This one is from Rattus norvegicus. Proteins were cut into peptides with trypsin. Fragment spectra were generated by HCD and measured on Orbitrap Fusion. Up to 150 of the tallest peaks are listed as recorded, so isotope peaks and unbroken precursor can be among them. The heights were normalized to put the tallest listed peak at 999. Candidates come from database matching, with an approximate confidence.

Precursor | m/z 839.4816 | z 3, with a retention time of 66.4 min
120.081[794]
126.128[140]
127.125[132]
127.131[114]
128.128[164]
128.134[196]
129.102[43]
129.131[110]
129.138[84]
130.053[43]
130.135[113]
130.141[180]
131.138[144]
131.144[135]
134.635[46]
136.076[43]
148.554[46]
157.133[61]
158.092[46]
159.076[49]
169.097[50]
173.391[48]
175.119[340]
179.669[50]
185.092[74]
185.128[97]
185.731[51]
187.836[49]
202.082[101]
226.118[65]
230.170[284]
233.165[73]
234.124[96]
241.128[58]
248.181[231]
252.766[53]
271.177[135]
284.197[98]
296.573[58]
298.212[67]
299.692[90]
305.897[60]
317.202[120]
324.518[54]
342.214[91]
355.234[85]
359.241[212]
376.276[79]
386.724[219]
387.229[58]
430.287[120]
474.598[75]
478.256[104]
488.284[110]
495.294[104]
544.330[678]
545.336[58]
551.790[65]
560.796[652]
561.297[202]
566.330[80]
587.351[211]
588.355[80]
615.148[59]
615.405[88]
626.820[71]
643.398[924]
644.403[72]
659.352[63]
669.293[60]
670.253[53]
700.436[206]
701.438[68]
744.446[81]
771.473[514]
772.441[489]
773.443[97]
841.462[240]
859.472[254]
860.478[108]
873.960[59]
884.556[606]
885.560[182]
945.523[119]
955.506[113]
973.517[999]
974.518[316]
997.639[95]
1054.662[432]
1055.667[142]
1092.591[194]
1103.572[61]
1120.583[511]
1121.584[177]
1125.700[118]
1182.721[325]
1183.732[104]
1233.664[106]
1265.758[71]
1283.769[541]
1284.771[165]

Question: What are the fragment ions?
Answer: y1 175.119, y3 359.241, y4 488.284, y5 587.351, y6 700.436, y7 771.473, y8 884.556, y9 997.639, y10 1054.662, y11 1125.700, y12 1182.721, y13 1283.769, b1 317.202, b2 430.287, b3 544.330, b4 643.398, b5 772.441, b6 859.472, b7 973.517, b8 1120.583, b9 1233.664, y1-NH3 158.092, y2-NH3 271.177, y3-NH3 342.214, y13-H2O 1265.758, b6-H2O 841.462, b7-H2O 955.506, a4 615.405, a5 744.446, a7 945.523, a8 1092.591, internal LA-CO 157.133, internal TG 159.076, internal LA 185.128, internal SN 202.082, internal GIL 284.197, internal ILA 298.212, internal AGIL 355.234, imm(F) 120.081, whole tag 230.170, reporter 126.128, reporter 127.125, reporter 127.131, reporter 128.128, reporter 128.134, reporter 129.131, reporter 129.138, reporter 130.135, reporter 130.141, reporter 131.138, reporter 131.144, b3 isotope 545.336, y5 isotope 588.355, b4 isotope 644.403, y6 isotope 701.438, b5 isotope 773.443, b6 isotope 860.478, y8 isotope 885.560, b7 isotope 974.518, y10 isotope 1055.667, b8 isotope 1121.584, y12 isotope 1183.732, y13 isotope 1284.771

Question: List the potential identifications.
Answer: [TMT6plex]-SLNVESNFITGAGILALVEALR
Certainty: 0.99

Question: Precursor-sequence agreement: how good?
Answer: Calculated m/z 839.4810 implies an error of +0.7 ppm.

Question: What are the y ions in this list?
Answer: y1, y3, y4, y5, y6, y7, y8, y9, y10, y11, y12 and y13.